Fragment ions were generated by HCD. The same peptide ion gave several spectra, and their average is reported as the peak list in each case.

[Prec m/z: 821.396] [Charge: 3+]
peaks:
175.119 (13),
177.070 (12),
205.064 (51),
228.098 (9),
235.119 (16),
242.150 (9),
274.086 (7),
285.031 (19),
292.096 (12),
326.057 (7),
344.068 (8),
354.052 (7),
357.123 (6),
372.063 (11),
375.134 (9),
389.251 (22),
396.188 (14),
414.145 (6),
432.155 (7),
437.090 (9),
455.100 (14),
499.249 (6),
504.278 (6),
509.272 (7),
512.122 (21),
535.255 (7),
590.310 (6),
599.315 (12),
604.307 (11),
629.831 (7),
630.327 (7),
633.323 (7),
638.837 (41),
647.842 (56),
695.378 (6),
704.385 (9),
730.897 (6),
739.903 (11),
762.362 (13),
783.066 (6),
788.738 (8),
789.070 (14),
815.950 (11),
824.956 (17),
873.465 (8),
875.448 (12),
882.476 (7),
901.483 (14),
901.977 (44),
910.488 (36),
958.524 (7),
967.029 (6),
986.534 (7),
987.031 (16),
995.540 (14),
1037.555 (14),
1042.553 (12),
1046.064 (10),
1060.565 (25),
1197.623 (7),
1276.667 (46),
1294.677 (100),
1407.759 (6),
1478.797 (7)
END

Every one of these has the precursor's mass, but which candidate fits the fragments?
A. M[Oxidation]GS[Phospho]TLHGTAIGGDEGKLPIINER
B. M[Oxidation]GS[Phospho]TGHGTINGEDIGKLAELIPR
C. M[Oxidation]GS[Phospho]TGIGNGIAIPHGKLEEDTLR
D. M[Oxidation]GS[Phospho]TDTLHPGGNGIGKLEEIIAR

C

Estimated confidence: probable, 85%
Alternative assignments: M[Oxidation]GST[Phospho]GIGNGIAIPHGKLEEDTLR, unlikely, 15%
Explained peaks, taking the likeliest candidate: y1 (175.119), a2 (177.070), b2 (205.064), internal PH (235.119), internal GIA (242.150), b3-H3PO4 (274.086), a3 (344.068), b3-H2O (354.052), b3 (372.063), b4-H3PO4 (375.134), y3 (389.251), b5-H3PO4 (432.155), b4-H2O (455.100), y4 (504.278), b5-H2O (512.122), y10-H2O 2+ (590.310), y10 2+ (599.315), y5 (633.323), y11-H2O 2+ (638.837), y11 2+ (647.842), y12-H2O 2+ (695.378), y12 2+ (704.385), y13-H2O 2+ (730.897), y13 2+ (739.903), y6 (762.362), prec-H3PO4 3+ (788.738), prec-H3PO4 3+ 13C (789.070), y15-H2O 2+ (815.950), y15 2+ (824.956), y16-NH3 2+ (873.465), y7 (875.448), y17-H2O 2+ (901.483), y17-NH3 2+ (901.977), y17 2+ (910.488), y18-NH3 2+ (958.524), y18 2+ (967.029), y19-NH3 2+ (987.031), y19 2+ (995.540), y20-NH3 2+ (1037.555), y9-H2O (1042.553), y20 2+ (1046.064), y9 (1060.565), y10 (1197.623), y11-H2O (1276.667), y11 (1294.677), y12 (1407.759), y13 (1478.797)